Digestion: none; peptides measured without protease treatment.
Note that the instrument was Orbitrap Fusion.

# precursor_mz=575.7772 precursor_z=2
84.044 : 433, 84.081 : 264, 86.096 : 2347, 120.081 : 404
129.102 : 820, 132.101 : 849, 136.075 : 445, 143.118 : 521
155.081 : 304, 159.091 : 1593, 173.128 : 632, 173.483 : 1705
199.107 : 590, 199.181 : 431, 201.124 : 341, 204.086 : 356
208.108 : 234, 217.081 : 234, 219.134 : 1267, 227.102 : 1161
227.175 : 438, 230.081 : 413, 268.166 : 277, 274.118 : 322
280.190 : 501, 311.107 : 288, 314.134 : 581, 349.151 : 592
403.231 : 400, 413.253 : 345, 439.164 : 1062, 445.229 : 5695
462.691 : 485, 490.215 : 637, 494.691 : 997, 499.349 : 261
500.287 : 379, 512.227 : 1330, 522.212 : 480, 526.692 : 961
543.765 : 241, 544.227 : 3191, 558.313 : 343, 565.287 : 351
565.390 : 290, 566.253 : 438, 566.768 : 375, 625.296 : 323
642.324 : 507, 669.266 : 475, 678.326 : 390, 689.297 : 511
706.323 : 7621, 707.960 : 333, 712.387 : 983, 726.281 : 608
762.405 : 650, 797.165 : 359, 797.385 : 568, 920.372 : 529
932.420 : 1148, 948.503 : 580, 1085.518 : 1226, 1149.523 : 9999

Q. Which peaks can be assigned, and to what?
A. 84.044: imm. E-H2O; 86.096: imm. L/I; 132.101: y1; 136.075: imm. Y; 201.124: y2-H2O; 219.134: y2; 268.166: int PGL; 311.107: b2; 314.134: int PES; 439.164: b3; 445.229: y4; 558.313: y5; 566.768: p-H2O++; 642.324: b6-CH4SO; 678.326: a6; 689.297: b6-NH3; 706.323: b6; 712.387: y7; 932.420: b8

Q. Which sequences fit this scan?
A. YM(ox)QPGLPESL
Conf.: 99%